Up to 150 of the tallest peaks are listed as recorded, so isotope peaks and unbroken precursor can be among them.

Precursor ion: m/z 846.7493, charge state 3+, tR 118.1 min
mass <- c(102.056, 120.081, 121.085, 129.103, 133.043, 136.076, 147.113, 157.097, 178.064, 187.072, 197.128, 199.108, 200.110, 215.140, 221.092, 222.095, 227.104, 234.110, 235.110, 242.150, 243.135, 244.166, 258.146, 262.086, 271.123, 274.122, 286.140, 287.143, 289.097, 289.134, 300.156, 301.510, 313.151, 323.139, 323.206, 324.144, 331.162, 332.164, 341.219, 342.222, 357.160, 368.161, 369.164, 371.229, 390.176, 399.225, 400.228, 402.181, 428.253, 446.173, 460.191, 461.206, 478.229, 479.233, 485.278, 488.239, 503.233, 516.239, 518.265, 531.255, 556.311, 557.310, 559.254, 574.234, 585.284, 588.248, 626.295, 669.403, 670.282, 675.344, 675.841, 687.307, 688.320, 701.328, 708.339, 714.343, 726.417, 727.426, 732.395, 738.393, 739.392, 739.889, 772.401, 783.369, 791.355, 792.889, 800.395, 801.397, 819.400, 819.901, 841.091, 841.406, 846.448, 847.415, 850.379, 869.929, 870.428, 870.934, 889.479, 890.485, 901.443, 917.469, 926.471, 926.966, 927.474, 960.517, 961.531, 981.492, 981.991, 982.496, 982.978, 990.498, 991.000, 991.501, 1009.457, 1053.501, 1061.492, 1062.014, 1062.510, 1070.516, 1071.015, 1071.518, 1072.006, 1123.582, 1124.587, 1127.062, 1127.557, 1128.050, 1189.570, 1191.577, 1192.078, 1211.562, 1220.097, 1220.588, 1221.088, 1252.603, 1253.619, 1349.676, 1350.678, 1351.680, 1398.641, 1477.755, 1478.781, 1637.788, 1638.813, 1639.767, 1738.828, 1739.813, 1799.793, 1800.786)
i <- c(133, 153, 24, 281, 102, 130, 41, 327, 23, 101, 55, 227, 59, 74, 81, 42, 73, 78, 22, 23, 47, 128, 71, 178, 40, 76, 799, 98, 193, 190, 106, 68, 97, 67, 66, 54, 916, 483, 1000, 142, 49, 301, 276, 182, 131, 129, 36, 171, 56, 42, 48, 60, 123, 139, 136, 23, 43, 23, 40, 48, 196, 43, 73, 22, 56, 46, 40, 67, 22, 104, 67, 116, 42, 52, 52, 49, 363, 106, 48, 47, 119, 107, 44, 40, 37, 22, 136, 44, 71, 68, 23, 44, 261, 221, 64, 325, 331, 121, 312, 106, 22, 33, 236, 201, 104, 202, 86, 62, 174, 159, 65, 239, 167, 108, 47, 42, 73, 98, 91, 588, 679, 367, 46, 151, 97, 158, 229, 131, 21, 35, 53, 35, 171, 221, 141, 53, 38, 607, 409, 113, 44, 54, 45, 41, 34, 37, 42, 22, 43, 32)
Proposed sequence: VGEIC[Carbamidomethyl]QITC[Carbamidomethyl]KPEYAYGLAGSPPK
Confidence: confident
Mods: carbamidomethylation on C5 and carbamidomethylation on C9; Chemical formula: C112H176N28O35S2; Explained intensity: 74%; Bonds covered: 21 of 22; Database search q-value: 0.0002; Measured neutral mass: 2537.226 Da; Residues whose order the peaks leave open: P11-E12
Ions assigned:
m/z 147.113: y1
m/z 244.166: y2
m/z 341.219: y3
m/z 428.253: y4
m/z 485.278: y5
m/z 556.311: y6
m/z 669.403: y7
m/z 726.417: y8
m/z 889.479: y9
m/z 960.517: y10
m/z 1123.582: y11
m/z 1349.676: y13
m/z 675.344: y13^2
m/z 1477.755: y14
m/z 739.392: y14^2
m/z 1637.788: y15
m/z 819.400: y15^2
m/z 1738.828: y16
m/z 869.929: y16^2
m/z 926.471: y17^2
m/z 990.498: y18^2
m/z 1070.516: y19^2
m/z 1127.062: y20^2
m/z 1191.577: y21^2
m/z 1220.097: y22^2
m/z 157.097: b2
m/z 286.140: b3
m/z 399.225: b4
m/z 559.254: b5
m/z 687.307: b6
m/z 800.395: b7
m/z 901.443: b8
m/z 1061.492: b9
m/z 1189.570: b10
m/z 708.339: b12^2
m/z 323.206: y3-18
m/z 917.469: y17-18^2
m/z 981.492: y18-18^2
m/z 981.991: y18-17^2
m/z 1062.014: y19-17^2
m/z 1211.562: y22-17^2
m/z 670.282: b6-17
m/z 783.369: b7-17
m/z 1398.641: b12-17
m/z 982.978: b17-18^2
m/z 129.103: a2
m/z 258.146: a3
m/z 371.229: a4
m/z 772.401: a7
m/z 187.072: int GE
m/z 197.128: int IT-18
m/z 199.108: int PE-28
m/z 215.140: int IT
m/z 221.092: int YG
m/z 227.104: int PE
m/z 235.110: int YA
m/z 242.150: int QI
m/z 243.135: int EI
m/z 262.086: int TC[Carbamidomethyl]
m/z 274.122: int IC[Carbamidomethyl]
m/z 289.097: int C[Carbamidomethyl]Q
m/z 289.134: int C[Carbamidomethyl]K
m/z 300.156: int GEI
m/z 313.151: int AGSP
m/z 402.181: int IC[Carbamidomethyl]Q
m/z 461.206: int PEYA
m/z 503.233: int C[Carbamidomethyl]QIT
m/z 518.265: int KPEY
m/z 102.056: immonium E
m/z 133.043: immonium C(cam)
m/z 136.076: immonium Y
m/z 200.110: int PE-28 isotope
m/z 287.143: b3 isotope
m/z 342.222: y3 isotope
m/z 400.228: b4 isotope
m/z 557.310: y6 isotope
m/z 675.841: y13^2 isotope
m/z 727.426: y8 isotope
m/z 739.889: y14^2 isotope
m/z 801.397: b7 isotope
m/z 819.901: y15^2 isotope
m/z 870.428: y16^2 isotope
m/z 870.934: y16^2 2nd isotope
m/z 890.485: y9 isotope
m/z 926.966: y17^2 isotope
m/z 927.474: y17^2 2nd isotope
m/z 982.496: y18-17^2 isotope
m/z 991.000: y18^2 isotope
m/z 991.501: y18^2 2nd isotope
m/z 1062.510: y19-17^2 isotope
m/z 1071.015: y19^2 isotope
m/z 1071.518: y19^2 2nd isotope
m/z 1124.587: y11 isotope
m/z 1127.557: y20^2 isotope
m/z 1128.050: y20^2 2nd isotope
m/z 1192.078: y21^2 isotope
m/z 1350.678: y13 isotope
m/z 1351.680: y13 2nd isotope

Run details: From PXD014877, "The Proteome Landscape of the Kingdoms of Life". Sample details: organism: Gallus gallus; fraction: high-pH fraction 7. The digesting enzyme was trypsin. Which instrument and fragmentation? Q Exactive and HCD.